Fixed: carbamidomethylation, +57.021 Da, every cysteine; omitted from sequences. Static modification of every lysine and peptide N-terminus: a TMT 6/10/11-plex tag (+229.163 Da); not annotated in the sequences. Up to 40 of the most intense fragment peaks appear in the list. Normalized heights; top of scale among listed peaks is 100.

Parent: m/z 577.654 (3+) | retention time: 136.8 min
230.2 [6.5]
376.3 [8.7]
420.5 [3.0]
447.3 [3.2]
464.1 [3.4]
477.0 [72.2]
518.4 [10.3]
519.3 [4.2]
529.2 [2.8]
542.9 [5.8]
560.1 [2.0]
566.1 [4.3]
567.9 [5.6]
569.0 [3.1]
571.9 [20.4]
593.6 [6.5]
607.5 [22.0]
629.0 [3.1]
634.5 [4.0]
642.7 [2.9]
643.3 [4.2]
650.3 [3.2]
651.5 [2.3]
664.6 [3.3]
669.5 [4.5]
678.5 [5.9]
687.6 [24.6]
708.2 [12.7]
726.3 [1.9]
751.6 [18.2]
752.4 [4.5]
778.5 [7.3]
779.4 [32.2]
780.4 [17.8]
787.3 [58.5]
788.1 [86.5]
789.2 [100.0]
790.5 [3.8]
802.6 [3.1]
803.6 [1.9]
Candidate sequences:
  SFWELIGEAAK with a sodium ion in place of a proton (+21.982 Da); the site is not settled, 0.90
Taxon: Homo sapiens
Measured neutral mass: 1729.940 Da
Assigned peaks:
477.0	y7^2
779.4	b4
607.5	b8^2
571.9	prec-H2O^3
780.4	b4 isotope
708.2	y10^2
518.4	y3
376.3	y1
678.5	b10^2
519.3	y3 isotope
447.3	y2
650.3	b3
420.5	y6^2
726.3	y5

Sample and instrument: Sample origin: Homo sapiens. Recorded for this sample: fraction: 2. Proteolysis: trypsin. Acquisition: CID on Orbitrap Fusion Lumos. Low-resolution MS/MS; allow 0.5 m/z on fragment masses.